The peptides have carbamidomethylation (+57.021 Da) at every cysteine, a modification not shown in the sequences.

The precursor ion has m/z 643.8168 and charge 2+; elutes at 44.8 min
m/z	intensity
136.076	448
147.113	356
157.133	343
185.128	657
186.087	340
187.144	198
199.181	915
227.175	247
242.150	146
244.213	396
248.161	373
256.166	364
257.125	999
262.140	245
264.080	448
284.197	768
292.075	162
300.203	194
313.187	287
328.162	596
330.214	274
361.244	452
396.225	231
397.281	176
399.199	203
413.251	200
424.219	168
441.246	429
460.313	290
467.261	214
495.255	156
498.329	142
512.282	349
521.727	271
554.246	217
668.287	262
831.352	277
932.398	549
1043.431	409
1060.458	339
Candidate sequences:
1. LLQTYNYEDK (0.99)
Chemical formula: C58H87N13O20; Precursor error: +0.0 ppm; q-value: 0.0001; Measured neutral mass: 1285.619 Da; Residues whose order the peaks leave open: Y7-E8
Peak annotations: 136.076 is Imm-Y, 147.113 is y(1), 199.181 is a(2), 227.175 is b(2), 262.140 is y(2), 521.727 is y(8)-H2O^2, 554.246 is y(4), 668.287 is y(5), 831.352 is y(6), 932.398 is y(7), 1043.431 is y(8)-NH3, 1060.458 is y(8)

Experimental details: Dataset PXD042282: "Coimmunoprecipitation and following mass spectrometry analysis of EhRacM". Sample from Entamoeba histolytica HM-1:IMSS. Experimental condition: strain: HM-1:IMSS; material: trophozoites; genotype: empty vector (pEhEx-HA mock); treatment: DSP crosslinking; medium: BIS medium; extract: anti-HA co-immunoprecipitation eluate. Enzymatic digestion was performed using trypsin. The instrument used was Orbitrap Fusion Lumos.